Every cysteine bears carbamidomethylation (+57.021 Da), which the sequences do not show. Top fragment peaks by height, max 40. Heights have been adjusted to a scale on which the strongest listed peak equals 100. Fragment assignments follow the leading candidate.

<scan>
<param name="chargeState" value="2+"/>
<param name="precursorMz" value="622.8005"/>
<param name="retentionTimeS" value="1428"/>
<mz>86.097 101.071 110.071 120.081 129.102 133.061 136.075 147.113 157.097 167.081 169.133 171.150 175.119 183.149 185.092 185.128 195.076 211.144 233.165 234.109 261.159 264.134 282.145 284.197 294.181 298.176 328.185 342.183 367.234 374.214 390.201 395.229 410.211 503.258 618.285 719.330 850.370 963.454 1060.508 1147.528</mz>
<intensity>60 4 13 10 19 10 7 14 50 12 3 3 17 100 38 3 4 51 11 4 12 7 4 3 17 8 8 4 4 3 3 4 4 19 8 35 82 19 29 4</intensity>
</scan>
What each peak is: 175.119 = y_1 +R; 374.214 = y_3 +QA; 503.258 = y_4 +E; 618.285 = y_5 +D; 719.330 = y_6 +T; 850.370 = y_7 +M; 963.454 = y_8 +I; 1060.508 = y_9 +P; 185.092 = b_2 +PS; 282.145 = b_3 +P; 395.229 = b_4 +I; 167.081 = b_2-H2O; 264.134 = b_3-H2O; 157.097 = a_2; 367.234 = a_4; 183.149 = internal PI-CO; 211.144 = internal PI; 298.176 = internal SPI; 342.183 = internal PIM; 86.097 = immonium L/I; 101.071 = immonium Q
Plausible peptides:
1) PSPIMTDEQAR - 0.99
Chemical formula: C51H85N15O19S; Intensity explained: 79%; Bonds covered: 8 of 10; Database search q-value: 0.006; Organism: Escherichia coli; Neutral mass: 1243.586 Da; Order taken from the database: P1-S2, Q9-A10

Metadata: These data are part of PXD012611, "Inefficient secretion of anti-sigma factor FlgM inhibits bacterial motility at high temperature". The biological source of the sample is Escherichia coli. Sample details: run type: fraction series; material: cells; pool: peptides of all growth temperatures (37°C and 42°C); extract: high pH reversed-phase peptide fraction. Proteolytic enzyme: trypsin. Mass spectrometer: Q Exactive.